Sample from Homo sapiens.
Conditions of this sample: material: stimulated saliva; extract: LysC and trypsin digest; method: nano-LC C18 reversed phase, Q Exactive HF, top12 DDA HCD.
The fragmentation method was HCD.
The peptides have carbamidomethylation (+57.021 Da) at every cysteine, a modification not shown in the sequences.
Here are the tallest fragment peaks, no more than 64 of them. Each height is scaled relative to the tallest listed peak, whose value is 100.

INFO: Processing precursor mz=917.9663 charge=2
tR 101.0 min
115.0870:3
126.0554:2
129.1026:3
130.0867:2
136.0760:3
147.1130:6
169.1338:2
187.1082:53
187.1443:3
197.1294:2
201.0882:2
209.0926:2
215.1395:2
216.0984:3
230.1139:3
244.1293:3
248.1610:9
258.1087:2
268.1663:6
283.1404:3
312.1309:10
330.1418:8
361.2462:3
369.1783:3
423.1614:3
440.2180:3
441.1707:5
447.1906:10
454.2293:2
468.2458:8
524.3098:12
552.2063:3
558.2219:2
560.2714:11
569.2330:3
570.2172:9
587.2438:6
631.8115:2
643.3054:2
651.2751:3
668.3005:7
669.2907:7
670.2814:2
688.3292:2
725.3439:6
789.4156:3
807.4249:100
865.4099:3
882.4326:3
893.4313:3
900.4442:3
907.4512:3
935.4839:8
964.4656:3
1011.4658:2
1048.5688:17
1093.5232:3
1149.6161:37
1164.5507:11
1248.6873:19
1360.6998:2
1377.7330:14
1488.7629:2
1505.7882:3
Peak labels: y1 +K = 147.1130, y2 +T = 248.1610, y3 +I = 361.2462, y4 +Y = 524.3098, y7 +PGE = 807.4249, y8 +Q = 935.4839, y8^2 = 468.2458, y9 +L = 1048.5688, y10 +T = 1149.6161, y11 +V = 1248.6873, y12 +E = 1377.7330, y13 +Q = 1505.7882, b4 = 330.1418, b6 +QE = 587.2438, b9 +VTL = 900.4442, y1-H2O = 129.1026, y1-NH3 = 130.0867, y7-H2O = 789.4156, y12-NH3 = 1360.6998, y13-NH3 = 1488.7629, b4-H2O = 312.1309, b5-NH3 = 441.1707, b6-H2O = 569.2330, b6-NH3 = 570.2172, b7-H2O = 668.3005, b7-NH3 = 669.2907, b9-H2O = 882.4326, TL-CO internal = 187.1443, TL-H2O internal = 197.1294, TL internal = 215.1395, NT internal = 216.0984, TQ internal = 230.1139, QE internal = 258.1087, QPG internal = 283.1404, PGEY internal = 447.1906, PGEYI internal = 560.2714, Y immonium = 136.0760
Putative peptide: GGNTQEVTLQPGEYITK (confidence 99%)
Mods: none
Calculated monoisotopic mass: 1833.9109 Da
Precursor mass error: +3.9 ppm
Share of listed intensity explained: 72%
Bonds covered: 11 of 16
Order not fixed by the main ion series: G1-T4, P11-E13